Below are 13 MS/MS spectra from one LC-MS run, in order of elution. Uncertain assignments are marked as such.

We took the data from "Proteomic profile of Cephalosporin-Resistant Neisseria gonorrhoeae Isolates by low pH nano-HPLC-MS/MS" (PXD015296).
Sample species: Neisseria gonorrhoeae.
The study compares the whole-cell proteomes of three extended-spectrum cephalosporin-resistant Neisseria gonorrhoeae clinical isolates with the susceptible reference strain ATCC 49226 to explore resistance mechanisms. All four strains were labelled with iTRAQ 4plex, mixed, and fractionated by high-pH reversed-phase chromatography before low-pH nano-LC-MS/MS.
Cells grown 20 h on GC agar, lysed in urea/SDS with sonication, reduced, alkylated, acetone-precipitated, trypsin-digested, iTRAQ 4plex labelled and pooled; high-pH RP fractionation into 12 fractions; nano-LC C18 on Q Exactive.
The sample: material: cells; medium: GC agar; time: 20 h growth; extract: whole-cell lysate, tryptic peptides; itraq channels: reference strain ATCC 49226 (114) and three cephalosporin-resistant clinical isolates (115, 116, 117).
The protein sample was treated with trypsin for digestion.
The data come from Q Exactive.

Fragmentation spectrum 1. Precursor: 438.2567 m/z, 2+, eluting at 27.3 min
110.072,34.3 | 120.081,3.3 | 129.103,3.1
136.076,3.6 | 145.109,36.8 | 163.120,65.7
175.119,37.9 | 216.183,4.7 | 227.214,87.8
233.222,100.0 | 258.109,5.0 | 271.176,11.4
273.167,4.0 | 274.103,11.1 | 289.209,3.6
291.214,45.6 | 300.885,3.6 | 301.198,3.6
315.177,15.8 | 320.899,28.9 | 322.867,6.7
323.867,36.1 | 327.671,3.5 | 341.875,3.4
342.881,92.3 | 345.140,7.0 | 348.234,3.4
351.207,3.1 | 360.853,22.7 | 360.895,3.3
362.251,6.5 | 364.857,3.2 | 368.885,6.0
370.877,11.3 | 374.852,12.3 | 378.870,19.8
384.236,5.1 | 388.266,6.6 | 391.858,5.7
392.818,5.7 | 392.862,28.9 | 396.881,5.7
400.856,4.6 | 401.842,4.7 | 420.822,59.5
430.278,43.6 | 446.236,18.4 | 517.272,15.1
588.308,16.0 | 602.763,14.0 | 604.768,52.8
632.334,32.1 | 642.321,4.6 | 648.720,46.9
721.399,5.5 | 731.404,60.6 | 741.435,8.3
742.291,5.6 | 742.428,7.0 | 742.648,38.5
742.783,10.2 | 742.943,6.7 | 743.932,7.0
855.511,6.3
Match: [+144.1021]-VSN[+0.9840]AALR 0.70
Explained peaks: 145.11 cleaved tag | 175.12 y1 | 216.18 a1 | 271.18 y2-NH3 | 430.28 y4 | 446.24 b3 | 517.27 b4 | 588.31 b5 | 632.33 y6

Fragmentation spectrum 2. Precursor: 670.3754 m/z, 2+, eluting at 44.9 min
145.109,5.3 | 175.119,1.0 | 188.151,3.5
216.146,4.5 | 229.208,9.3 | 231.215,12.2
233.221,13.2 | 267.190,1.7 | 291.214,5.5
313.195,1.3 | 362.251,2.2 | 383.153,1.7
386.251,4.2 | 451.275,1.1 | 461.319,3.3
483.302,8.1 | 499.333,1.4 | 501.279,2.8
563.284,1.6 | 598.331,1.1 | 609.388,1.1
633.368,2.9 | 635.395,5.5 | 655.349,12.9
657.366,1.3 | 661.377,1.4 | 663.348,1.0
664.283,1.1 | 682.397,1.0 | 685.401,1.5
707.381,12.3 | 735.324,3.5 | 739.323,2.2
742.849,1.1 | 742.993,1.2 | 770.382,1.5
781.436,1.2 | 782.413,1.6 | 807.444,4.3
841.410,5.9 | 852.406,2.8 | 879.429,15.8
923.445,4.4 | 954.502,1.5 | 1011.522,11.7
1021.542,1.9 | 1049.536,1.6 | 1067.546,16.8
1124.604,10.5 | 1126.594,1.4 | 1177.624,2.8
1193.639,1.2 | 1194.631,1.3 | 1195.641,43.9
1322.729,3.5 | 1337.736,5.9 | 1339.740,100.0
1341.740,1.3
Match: [+144.1021]-ALGIADGDVAK[+144.1021] with a sodium ion in place of a proton (+21.982 Da) (unlocalised) 0.90
Explained peaks: 145.11 cleaved tag | 188.15 a1 | 216.15 b1 | 291.21 y1 | 362.25 y2 | 386.25 b3 | 461.32 y3 | 499.33 b4 | 633.37 y5 | 707.38 b6 | 770.38 y6 | 841.41 y7 | 879.43 b8 | 954.50 y8 | 1011.52 y9 | 1021.54 a10 | 1049.54 b10 | 1124.60 y10 | 1339.74 prec

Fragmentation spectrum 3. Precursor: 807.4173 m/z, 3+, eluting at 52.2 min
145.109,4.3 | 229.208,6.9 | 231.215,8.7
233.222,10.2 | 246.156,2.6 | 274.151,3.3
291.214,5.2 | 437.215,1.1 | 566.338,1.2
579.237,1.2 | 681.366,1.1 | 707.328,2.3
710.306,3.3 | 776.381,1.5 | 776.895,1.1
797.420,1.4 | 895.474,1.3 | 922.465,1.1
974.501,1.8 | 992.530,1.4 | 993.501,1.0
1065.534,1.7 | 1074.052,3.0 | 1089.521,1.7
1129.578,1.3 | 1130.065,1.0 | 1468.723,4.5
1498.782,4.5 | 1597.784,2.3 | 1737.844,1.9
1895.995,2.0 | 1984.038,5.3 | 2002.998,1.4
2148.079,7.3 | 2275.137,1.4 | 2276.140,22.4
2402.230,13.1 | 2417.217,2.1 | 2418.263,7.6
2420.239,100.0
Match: [+144.1021]-EYSGEIVHK[+144.1021]DEASVFQK[+144.1021] and a sodium ion in place of a proton (+21.982 Da), position not fixed by the fragments 0.90
Explained peaks: 145.11 cleaved tag | 246.16 a1 | 274.15 b1 | 291.21 y1 | 437.22 b2 | 566.34 y3 | 681.37 y9^2 | 710.31 b5 | 922.47 b7 | 992.53 y15^2 | 1065.53 b16^2 | 1074.05 y16^2 | 1089.52 y8 | 1468.72 b10 | 1498.78 y10 | 1597.78 b11 | 1737.84 b13-H2O | 1984.04 y15 | 2420.24 prec

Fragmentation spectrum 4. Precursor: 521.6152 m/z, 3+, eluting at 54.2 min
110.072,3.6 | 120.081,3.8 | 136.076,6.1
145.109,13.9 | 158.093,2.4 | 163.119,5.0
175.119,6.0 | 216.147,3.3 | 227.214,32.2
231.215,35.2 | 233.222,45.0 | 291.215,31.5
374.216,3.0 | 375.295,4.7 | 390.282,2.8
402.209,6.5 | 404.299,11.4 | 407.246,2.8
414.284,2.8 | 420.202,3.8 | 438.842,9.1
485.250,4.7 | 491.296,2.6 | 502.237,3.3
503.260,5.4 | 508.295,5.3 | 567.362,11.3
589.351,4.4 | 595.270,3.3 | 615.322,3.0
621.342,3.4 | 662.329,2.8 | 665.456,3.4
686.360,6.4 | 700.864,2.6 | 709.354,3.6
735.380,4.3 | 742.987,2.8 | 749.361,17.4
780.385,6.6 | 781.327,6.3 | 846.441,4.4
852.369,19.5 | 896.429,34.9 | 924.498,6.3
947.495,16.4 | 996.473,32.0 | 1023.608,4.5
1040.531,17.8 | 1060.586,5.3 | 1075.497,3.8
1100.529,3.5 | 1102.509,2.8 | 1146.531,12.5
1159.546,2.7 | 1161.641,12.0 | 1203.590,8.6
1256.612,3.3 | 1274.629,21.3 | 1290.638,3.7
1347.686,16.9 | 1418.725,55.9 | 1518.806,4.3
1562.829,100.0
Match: [+144.1021]-AGETITAADYIK[+144.1021], carrying a sodium ion in place of a proton (+21.982 Da) at an undetermined site 0.90
Explained peaks: 136.08 Y immonium | 145.11 cleaved tag | 216.15 b1 | 291.22 y1 | 374.22 a3 | 402.21 b3 | 404.30 y2 | 485.25 b4-H2O | 503.26 b4 | 567.36 y3 | 686.36 y4-H2O | 846.44 y6 | 947.50 y7 | 996.47 b9 | 1060.59 y8 | 1159.55 b10 | 1161.64 y9 | 1347.69 y11 | 1562.83 prec

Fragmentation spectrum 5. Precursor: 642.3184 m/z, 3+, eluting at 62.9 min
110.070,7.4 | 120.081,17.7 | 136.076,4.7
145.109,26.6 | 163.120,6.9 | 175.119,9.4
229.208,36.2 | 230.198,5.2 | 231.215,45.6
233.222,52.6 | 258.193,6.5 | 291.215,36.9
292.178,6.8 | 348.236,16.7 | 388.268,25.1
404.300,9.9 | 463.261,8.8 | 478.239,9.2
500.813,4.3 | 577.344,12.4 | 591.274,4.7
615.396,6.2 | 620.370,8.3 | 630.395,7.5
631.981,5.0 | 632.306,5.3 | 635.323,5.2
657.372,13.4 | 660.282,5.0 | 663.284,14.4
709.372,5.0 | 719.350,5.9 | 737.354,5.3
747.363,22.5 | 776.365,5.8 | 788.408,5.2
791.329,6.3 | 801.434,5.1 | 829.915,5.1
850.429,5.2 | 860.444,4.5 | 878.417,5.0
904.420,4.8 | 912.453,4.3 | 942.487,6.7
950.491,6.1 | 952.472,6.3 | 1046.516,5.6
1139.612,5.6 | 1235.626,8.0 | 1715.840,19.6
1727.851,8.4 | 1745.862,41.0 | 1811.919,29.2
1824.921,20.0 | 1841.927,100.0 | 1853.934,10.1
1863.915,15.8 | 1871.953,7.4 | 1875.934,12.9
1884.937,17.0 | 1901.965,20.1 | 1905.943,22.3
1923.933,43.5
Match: unassigned

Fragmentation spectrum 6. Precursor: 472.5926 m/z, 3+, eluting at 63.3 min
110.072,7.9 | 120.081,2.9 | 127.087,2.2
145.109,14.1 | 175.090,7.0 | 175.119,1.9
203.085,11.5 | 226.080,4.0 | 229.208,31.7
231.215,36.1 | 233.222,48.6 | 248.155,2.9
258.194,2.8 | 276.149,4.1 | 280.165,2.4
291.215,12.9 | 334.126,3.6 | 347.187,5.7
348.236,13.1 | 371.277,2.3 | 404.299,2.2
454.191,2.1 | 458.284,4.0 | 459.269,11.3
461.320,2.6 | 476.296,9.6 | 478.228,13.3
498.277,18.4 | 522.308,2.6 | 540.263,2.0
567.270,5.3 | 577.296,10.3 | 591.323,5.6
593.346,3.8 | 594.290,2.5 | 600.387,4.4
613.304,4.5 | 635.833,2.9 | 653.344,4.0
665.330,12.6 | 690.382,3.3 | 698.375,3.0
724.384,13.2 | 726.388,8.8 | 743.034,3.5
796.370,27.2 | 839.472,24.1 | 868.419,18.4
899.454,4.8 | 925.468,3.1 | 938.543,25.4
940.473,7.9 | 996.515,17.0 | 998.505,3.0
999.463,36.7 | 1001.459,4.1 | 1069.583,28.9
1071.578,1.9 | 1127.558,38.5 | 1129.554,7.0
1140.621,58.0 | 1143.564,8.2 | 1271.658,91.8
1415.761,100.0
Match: [+144.1021]-MAMVLIDQGK[+144.1021] with a sodium ion in place of a proton (+21.982 Da) (unlocalised) 0.90
Explained peaks: 145.11 cleaved tag | 248.16 a1 | 276.15 b1 | 291.22 y1 | 347.19 b2 | 348.24 y2 | 458.28 y3-H2O | 459.27 y3-NH3 | 476.30 y3 | 478.23 b3 | 577.30 b4 | 613.30 y4 | 690.38 b5 | 726.39 y5 | 839.47 y6 | 938.54 y7 | 940.47 b7 | 1069.58 y8 | 1140.62 y9 | 1415.76 prec

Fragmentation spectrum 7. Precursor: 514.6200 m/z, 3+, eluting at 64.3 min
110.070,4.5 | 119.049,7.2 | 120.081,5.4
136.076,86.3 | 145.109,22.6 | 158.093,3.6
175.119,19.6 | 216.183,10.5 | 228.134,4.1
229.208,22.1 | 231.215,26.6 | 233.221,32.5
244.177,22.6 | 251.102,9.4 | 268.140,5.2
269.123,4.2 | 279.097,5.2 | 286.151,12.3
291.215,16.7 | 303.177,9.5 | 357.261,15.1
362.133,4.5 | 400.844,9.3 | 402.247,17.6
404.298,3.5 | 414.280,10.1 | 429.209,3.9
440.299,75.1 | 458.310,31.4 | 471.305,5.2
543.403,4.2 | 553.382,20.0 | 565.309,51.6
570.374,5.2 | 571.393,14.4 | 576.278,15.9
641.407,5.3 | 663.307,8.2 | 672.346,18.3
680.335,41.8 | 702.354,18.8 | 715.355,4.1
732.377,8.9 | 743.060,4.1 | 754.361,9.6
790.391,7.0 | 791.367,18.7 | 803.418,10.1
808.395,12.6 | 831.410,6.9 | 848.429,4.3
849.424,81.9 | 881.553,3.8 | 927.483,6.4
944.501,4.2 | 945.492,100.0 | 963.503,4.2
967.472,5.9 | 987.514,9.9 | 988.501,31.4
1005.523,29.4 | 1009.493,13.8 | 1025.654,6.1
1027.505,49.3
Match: [+144.1021]-VITLYQN[+0.9840]YVQR 0.90
Explained peaks: 136.08 Y immonium | 145.11 cleaved tag | 158.09 y1-NH3 | 175.12 y1 | 216.18 a1 | 228.13 VQ internal | 244.18 b1 | 251.10 N[+0.9840]Y-CO internal | 279.10 N[+0.9840]Y internal | 286.15 y2-NH3 | 303.18 y2 | 357.26 b2 | 402.25 y3 | 440.30 b3-H2O | 458.31 b3 | 553.38 b4-H2O | 565.31 y4 | 571.39 b4 | 663.31 y5-NH3 | 680.34 y5 | 791.37 y6-NH3 | 808.40 y6

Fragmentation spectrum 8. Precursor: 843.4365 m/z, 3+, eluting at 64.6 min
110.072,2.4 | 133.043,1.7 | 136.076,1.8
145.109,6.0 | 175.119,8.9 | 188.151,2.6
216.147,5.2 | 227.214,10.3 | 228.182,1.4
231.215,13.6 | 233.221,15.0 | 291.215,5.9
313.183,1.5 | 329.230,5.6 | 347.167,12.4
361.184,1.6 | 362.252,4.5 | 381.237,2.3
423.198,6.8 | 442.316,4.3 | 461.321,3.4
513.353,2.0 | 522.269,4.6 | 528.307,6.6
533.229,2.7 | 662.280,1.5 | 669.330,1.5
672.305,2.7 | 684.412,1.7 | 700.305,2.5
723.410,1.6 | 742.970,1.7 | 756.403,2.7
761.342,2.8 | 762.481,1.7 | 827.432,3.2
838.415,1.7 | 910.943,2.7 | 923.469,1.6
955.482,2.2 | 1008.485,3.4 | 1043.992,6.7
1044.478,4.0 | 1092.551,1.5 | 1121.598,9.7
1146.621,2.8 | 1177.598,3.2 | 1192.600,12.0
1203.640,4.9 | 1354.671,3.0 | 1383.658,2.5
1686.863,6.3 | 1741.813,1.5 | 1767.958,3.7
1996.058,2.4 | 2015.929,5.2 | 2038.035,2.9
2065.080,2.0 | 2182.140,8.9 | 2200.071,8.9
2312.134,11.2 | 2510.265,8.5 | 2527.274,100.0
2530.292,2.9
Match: [+144.1021]-ALLAGNYAPESEIK[+144.1021]VEADGDR plus a sodium ion in place of a proton (+21.982 Da), site not determined 0.90
Explained peaks: 136.08 Y immonium | 145.11 cleaved tag | 175.12 y1 | 188.15 a1 | 216.15 b1 | 329.23 b2 | 347.17 y3 | 442.32 b3 | 513.35 b4 | 533.23 y5 | 662.28 y6 | 684.41 b6 | 761.34 y7 | 1008.49 y17^2 | 1043.99 y18^2 | 1146.62 y9 | 1177.60 b20^2 | 1767.96 b14 | 1996.06 b16 | 2015.93 y17 | 2182.14 b18 | 2200.07 y19

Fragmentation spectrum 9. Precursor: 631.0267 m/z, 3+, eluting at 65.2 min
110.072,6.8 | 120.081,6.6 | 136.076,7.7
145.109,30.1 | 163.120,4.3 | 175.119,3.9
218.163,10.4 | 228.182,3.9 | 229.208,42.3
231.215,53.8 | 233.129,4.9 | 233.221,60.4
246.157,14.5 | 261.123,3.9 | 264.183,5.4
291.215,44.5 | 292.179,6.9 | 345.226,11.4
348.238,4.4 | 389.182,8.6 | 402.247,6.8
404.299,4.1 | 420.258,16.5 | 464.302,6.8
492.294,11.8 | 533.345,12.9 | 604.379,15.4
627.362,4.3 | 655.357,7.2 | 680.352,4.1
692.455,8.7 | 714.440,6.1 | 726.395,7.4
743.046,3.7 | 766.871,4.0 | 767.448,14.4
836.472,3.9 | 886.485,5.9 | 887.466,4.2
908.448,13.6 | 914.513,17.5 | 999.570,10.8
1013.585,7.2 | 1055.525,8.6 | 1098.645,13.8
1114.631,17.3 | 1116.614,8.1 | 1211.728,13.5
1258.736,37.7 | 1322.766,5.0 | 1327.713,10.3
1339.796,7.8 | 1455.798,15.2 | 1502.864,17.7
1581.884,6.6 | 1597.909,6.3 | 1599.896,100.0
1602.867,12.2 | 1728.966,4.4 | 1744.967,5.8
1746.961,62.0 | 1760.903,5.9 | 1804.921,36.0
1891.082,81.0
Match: [+144.1021]-FPYQIVIGDK[+144.1021]EK[+144.1021] with a sodium ion in place of a proton (+21.982 Da); the site is not settled 0.90
Explained peaks: 120.08 F immonium | 136.08 Y immonium | 145.11 cleaved tag | 264.18 a1 | 291.22 y1 | 292.18 b1 | 389.18 PYQ internal | 402.25 y2-H2O | 420.26 y2 | 680.35 b4 | 692.46 y3 | 886.49 y5 | 999.57 y6 | 1098.65 y7 | 1211.73 y8 | 1322.77 y9-NH3 | 1581.88 y11-H2O | 1599.90 y11

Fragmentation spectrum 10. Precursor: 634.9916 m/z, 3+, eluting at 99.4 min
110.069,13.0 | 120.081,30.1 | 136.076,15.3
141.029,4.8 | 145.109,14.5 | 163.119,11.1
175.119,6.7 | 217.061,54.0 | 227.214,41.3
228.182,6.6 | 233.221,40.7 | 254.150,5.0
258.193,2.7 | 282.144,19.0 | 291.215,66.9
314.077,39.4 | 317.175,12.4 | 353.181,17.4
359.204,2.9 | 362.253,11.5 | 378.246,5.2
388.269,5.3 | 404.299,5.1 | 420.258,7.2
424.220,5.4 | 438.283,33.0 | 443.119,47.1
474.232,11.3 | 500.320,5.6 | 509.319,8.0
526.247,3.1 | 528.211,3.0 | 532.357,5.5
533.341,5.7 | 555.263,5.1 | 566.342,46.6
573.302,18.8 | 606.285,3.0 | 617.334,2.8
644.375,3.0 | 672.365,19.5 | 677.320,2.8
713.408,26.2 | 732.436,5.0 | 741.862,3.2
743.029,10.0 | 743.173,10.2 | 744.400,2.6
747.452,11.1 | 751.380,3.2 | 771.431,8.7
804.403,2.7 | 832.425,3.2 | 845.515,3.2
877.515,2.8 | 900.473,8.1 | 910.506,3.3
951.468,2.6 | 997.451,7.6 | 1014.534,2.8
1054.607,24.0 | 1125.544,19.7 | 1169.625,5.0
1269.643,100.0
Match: not identified

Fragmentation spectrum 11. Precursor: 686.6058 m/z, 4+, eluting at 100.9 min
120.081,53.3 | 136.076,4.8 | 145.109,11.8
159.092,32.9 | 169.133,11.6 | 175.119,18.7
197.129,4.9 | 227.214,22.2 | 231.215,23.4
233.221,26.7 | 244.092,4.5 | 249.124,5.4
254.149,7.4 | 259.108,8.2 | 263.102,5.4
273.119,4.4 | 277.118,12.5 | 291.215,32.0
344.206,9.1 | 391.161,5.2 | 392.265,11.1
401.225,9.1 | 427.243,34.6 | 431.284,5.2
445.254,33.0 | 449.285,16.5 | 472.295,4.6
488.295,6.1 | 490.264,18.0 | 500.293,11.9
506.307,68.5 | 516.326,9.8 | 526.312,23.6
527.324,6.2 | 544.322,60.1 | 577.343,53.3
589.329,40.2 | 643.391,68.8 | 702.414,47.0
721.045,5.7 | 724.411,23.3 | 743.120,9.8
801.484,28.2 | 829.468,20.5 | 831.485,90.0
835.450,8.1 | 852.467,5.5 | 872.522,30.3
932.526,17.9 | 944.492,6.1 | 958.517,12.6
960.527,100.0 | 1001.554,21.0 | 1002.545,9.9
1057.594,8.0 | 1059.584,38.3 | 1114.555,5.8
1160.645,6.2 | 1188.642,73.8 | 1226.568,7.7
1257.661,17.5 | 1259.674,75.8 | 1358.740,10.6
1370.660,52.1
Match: [+144.1021]-AAGTVVWN[+0.9840]GPVGVFEFDQFAGGTK[+144.1021] 0.90
Explained peaks: 120.08 F immonium | 145.11 cleaved tag | 159.09 W immonium | 254.15 GPV internal | 291.22 y1 | 344.21 b3 | 391.16 FDQ internal | 392.27 y2 | 427.24 b4-H2O | 445.25 b4 | 449.29 y3 | 488.30 y4-H2O | 506.31 y4 | 516.33 a5 | 526.31 b5-H2O | 544.32 b5 | 577.34 y5 | 643.39 b6 | 724.41 y6 | 829.47 b7 | 835.45 y7-NH3 | 852.47 y7 | 944.49 b8

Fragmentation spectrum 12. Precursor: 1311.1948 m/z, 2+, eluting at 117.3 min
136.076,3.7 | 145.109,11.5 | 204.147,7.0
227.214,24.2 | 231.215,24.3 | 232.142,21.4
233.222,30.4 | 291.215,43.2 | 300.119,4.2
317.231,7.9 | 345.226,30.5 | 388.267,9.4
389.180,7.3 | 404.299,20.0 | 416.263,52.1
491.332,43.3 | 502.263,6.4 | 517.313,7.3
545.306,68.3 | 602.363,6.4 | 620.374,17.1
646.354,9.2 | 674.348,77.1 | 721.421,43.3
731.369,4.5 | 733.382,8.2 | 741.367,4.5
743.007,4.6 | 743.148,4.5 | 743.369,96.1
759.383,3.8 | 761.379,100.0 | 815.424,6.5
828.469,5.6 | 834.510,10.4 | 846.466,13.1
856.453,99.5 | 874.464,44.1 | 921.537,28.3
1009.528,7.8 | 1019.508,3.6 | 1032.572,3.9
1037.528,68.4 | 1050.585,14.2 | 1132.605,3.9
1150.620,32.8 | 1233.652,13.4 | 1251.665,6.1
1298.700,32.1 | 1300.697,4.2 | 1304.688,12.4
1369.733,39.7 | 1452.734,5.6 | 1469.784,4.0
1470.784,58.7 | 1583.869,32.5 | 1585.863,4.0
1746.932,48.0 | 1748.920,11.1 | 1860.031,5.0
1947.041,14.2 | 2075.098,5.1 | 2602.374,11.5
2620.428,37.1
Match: [+144.1021]-SLAEESIYLTAFTESITESLK[+144.1021] at M+1 0.99
Explained peaks: 136.08 Y immonium | 145.11 cleaved tag | 204.15 a1 | 232.14 b1 | 291.22 y1 | 317.23 a2 | 345.23 b2 | 388.27 a3 | 404.30 y2 | 416.26 b3 | 491.33 y3 | 517.31 a4 | 545.31 b4 | 602.36 y4-H2O | 620.37 y4 | 646.35 a5 | 674.35 b5 | 721.42 y5 | 733.38 a6 | 743.37 b6-H2O | 761.38 b6 | 834.51 y6 | 846.47 a7 | 856.45 b7-H2O | 874.46 b7 | 921.54 y7 | 1009.53 a8 | 1019.51 b8-H2O | 1032.57 y8-H2O | 1037.53 b8 | 1050.59 y8 | 1132.61 b9-H2O | 1150.62 b9 | 1233.65 b10-H2O | 1251.67 b10 | 1298.70 y10 | 1304.69 b11-H2O | 1369.73 y11 | 1470.78 y12 | 1583.87 y13 | 1746.93 y14 | 1860.03 y15 | 1947.04 y16

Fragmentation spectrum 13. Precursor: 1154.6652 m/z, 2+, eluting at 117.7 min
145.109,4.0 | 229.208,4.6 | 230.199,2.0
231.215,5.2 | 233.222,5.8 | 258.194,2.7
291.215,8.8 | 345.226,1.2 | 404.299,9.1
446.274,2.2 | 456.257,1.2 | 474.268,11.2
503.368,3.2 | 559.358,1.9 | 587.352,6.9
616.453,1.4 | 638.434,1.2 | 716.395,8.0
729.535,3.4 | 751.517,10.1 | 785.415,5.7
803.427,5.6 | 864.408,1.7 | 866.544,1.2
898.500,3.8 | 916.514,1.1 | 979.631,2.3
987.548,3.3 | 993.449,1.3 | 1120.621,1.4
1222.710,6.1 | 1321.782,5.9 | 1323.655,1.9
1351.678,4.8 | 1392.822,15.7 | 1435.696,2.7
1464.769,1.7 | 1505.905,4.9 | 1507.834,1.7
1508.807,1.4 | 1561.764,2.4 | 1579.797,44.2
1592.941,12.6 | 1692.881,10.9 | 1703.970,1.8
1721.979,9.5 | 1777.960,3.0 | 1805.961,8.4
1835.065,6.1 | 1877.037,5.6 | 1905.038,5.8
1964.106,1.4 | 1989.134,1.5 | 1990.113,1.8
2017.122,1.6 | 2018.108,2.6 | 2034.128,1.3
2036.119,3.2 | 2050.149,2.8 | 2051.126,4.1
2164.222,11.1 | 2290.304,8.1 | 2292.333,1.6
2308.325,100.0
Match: [+144.1021]-LSELESIAVNEIDILVLK[+144.1021] with a sodium ion in place of a proton (+21.982 Da); the site is not settled 0.90
Explained peaks: 145.11 cleaved tag | 230.20 a1 | 258.19 b1 | 291.22 y1 | 345.23 b2 | 404.30 y2 | 446.27 a3 | 456.26 b3-H2O | 474.27 b3 | 503.37 y3 | 559.36 a4 | 587.35 b4 | 616.45 y4 | 716.40 b5 | 729.54 y5 | 785.42 b6-H2O | 803.43 b6 | 866.54 y6 | 898.50 b7-H2O | 916.51 b7 | 979.63 y7 | 987.55 b8 | 1222.71 y9 | 1321.78 y10 | 1392.82 y11 | 1505.91 y12 | 1579.80 b13 | 1592.94 y13 | 1692.88 b14 | 1703.97 y14-H2O | 1721.98 y14 | 1777.96 a15 | 1805.96 b15 | 1835.07 y15 | 1877.04 a16 | 1905.04 b16 | 1964.11 y16 | 1990.11 a17 | 2018.11 b17 | 2034.13 y17-NH3 | 2051.13 y17 | 2308.33 prec